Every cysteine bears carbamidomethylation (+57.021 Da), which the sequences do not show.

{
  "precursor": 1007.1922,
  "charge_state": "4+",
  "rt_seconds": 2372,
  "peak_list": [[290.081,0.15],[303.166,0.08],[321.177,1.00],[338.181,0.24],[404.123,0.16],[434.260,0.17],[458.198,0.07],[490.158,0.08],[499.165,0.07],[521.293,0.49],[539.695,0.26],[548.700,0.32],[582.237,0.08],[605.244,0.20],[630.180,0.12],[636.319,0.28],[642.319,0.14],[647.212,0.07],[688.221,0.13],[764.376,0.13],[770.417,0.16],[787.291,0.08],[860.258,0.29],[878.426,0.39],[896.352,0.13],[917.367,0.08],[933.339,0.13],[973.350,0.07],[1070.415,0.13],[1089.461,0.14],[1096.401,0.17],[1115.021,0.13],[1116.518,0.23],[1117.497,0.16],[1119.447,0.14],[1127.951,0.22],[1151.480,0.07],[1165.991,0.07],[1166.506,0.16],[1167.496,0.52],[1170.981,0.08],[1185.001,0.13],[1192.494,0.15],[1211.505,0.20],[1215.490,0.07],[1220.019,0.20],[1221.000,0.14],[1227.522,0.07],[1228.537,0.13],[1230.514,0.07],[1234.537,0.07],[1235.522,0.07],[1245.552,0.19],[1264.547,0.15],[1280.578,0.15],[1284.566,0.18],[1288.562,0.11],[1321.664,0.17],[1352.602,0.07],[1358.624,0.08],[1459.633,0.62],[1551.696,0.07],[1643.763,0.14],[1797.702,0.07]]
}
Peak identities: no assignments
Rank 1: not identified
Precursor neutral mass: 4024.740 Da

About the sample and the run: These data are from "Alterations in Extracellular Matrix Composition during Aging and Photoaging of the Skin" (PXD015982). The origin of the sample is Homo sapiens. Recorded for this sample: material: skin, inner arm (sun-protected); extract: cellular fraction (NaCl/CHAPS). Enzymatic digestion was performed using trypsin. The measurements were made on LTQ Orbitrap Velos.